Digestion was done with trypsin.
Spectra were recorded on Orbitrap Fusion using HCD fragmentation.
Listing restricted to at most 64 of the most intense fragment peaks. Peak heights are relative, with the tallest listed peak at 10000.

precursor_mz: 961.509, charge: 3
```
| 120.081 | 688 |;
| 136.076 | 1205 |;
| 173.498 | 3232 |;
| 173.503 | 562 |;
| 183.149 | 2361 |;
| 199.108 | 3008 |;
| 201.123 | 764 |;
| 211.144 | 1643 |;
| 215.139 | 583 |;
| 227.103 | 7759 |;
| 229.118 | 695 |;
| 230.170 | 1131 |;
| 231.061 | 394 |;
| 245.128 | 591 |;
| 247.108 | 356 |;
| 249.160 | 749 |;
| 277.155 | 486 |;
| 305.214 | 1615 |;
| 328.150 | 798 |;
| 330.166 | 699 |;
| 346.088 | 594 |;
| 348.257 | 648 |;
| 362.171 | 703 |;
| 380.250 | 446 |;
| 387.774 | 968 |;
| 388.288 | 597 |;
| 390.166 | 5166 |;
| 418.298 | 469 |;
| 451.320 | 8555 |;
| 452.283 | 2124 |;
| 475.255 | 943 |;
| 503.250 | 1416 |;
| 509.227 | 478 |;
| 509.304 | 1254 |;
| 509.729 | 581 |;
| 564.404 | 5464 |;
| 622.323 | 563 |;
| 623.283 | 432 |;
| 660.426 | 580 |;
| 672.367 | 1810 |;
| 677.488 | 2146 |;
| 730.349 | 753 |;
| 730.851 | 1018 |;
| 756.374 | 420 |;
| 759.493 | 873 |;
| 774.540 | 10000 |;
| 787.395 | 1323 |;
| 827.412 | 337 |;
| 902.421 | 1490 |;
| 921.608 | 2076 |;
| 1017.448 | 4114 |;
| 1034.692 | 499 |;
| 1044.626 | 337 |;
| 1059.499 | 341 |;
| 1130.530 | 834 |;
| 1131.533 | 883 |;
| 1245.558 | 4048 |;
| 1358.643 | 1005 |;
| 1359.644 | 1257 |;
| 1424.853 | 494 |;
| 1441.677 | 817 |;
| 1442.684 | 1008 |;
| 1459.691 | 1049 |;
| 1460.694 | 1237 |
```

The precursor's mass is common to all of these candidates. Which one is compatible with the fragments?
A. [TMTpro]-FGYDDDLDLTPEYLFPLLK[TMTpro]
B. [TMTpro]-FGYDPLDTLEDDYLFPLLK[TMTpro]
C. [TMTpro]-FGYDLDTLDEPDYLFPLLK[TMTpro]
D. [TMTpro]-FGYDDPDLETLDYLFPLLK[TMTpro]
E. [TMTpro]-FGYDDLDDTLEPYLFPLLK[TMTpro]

Candidate A. Number of matched b and y ions: 17 for A, 11 for B, 11 for C, 12 for D and 15 for E.

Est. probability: 0.90
Fragment ions: 774.540 -> y4, 451.320 -> y1, 227.103 -> int PE, 564.404 -> y2, 390.166 -> int PEY, 1017.448 -> b6, 1245.558 -> b8, 199.108 -> int TP, 183.149 -> int PL-CO, 677.488 -> y3, 452.283 -> b1, 921.608 -> y5, 672.367 -> b3, 211.144 -> int PL, 305.214 -> cleaved tag, 902.421 -> b5, 503.250 -> int PEYL, 787.395 -> b4, 1359.644 -> b9 13C, 509.304 -> b2, 1460.694 -> b10 13C, 136.076 -> imm Y, 1459.691 -> b10, 1442.684 -> b10-H2O 13C, 1358.643 -> b9, 387.774 -> y4(2+), 1131.533 -> b7 13C, 1130.530 -> b7, 1441.677 -> b10-H2O, 328.150 -> int TPE, 201.123 -> int DL-CO, 249.160 -> int YL-CO, 330.166 -> int DLT, 229.118 -> int DL, 120.081 -> imm F, 346.088 -> int DDD, 245.128 -> int FP, 215.139 -> int LT, 1034.692 -> y6, 277.155 -> int YL, 231.061 -> int DD